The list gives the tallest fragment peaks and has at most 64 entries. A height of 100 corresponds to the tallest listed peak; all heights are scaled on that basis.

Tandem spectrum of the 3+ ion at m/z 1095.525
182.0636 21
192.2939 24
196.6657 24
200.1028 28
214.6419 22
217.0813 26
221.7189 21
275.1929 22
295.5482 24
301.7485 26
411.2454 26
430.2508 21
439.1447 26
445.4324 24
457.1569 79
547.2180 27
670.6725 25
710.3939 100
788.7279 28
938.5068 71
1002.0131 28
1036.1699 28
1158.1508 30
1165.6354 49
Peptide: (-17.03)-QETDIQTAQNASTEYGATNIQVLDGIEHVR
Confidence: 0.60
Precursor neutral mass: 3283.553 Da
Labelled peaks: 411.2454 is y3; 710.3939 is y6; 938.5068 is y8; 1165.6354 is y10; 457.1569 is b4; 439.1447 is b4-H2O; 200.1028 is int(AQ); 217.0813 is int(TD)

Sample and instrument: The sample under study is from Chlorobaculum tepidum TLS. Conditions of this sample: material: whole cell lysate; time: 40 hours post incubation. The protease used was trypsin. Precursor fragmentation: HCD.